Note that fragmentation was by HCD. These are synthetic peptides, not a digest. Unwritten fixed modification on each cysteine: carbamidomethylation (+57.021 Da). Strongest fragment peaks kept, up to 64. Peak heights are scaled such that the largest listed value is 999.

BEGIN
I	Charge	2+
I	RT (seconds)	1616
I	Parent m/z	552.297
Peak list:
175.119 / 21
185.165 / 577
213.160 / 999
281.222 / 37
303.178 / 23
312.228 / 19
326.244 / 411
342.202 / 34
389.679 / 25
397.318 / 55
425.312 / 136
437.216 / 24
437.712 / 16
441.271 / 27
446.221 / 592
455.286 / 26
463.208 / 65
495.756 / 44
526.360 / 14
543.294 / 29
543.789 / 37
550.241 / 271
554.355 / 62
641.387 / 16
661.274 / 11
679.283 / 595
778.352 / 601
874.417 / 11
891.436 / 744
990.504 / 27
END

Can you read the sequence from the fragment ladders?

Taking the precursor at m/z 552.297 with its charge of 2+, we get a neutral mass of 1102.579 Da.

Take water plus a proton (19.018) as the start and read the y series from the C-terminus:
y1 175.119: +156.101 = R
y2 303.178: +128.059 = Q
y3 463.208: +160.030 = C(+57.02)
y4 550.241: +87.033 = S
y5 679.283: +129.042 = E
y6 778.352: +99.069 = V
y7 891.436: +113.084 = L/I
y8 990.504: +99.068 = V
Taking the last y ion from MH+ leaves 113.08 = L/I

The b-ion series, read from the N-terminus, with a start of 1.007 (one proton):
b2 213.160: +212.153 = tentatively L/I + V, order unknown
b3 326.244: +113.084 = L/I
b4 425.312: +99.068 = V
b5 554.355: +129.043 = E
b6 641.387: +87.032 = S
(MH+ - H2O) less the final b ion: 444.19 = residues not identified by this step

The matching peptide is LVIVESCQR; 1102.580 Da is its calculated mass. The masses do not tell L from I, so that choice is not read from the ladders.

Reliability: 99%
Marked peaks: 213.160 (b2), 891.436 (y7), 778.352 (y6), 679.283 (y5), 446.221 (y7 2+), 185.165 (a2), 326.244 (b3), 550.241 (y4), 425.312 (b4), 463.208 (y3), 554.355 (b5), 397.318 (a4), 495.756 (y8 2+), 543.789 (precursor-NH3 2+), 342.202 (internal IVE), 543.294 (precursor-H2O 2+), 990.504 (y8), 441.271 (internal VIVE), 389.679 (y6 2+), 437.216 (y7-H2O 2+), 303.178 (y2), 175.119 (y1), 312.228 (internal VIV), 437.712 (y7-NH3 2+), 641.387 (b6), 526.360 (a5), 661.274 (y5-H2O), 874.417 (y7-NH3)